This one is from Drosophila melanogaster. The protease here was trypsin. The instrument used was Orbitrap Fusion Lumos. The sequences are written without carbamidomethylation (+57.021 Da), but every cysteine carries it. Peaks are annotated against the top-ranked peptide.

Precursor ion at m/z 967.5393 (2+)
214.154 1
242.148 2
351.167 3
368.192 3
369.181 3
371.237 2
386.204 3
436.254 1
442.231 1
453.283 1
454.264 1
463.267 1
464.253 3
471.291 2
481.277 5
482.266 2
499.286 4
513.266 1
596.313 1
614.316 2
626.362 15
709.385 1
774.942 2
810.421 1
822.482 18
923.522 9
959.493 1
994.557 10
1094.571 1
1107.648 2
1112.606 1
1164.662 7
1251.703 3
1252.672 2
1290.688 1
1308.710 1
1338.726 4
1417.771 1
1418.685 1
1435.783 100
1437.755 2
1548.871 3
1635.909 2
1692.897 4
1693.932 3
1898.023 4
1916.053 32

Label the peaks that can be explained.
* 214.154 = a(2)
* 242.148 = b(2)
* 368.192 = b(4)-H2O
* 369.181 = b(4)-NH3
* 371.237 = y(3)
* 386.204 = b(4)
* 442.231 = int. PSSGL
* 471.291 = a(5)
* 481.277 = b(5)-H2O
* 482.266 = b(5)-NH3
* 499.286 = b(5)
* 513.266 = int. PSSGLA
* 626.362 = y(6)
* 709.385 = y(15)-H2O^2+
* 774.942 = y(16)^2+
* 822.482 = y(8)
* 923.522 = y(9)
* 994.557 = y(10)
* 1094.571 = b(12)-H2O
* 1107.648 = y(11)
* 1112.606 = b(12)
* 1164.662 = y(12)
* 1251.703 = y(13)
* 1290.688 = b(14)-H2O
* 1308.710 = b(14)
* 1338.726 = y(14)
* 1417.771 = y(15)-H2O
* 1435.783 = y(15)
* 1548.871 = y(16)
* 1635.909 = y(17)
* 1692.897 = y(18)

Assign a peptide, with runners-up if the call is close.
1. QLGSLPSSGLATPVPGTPVR - confident

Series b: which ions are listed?
b2, b4, b5, b12 and b14.

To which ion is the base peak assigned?
Ion: y(15). m/z: 1435.783. Corresponds to the last 15 residues (PSSGLATPVPGTPVR), charge 1+.

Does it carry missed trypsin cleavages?
There are none.

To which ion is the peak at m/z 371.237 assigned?
That peak, m/z 371.237, is y(3): the last 3 residues (PVR), charge 1+.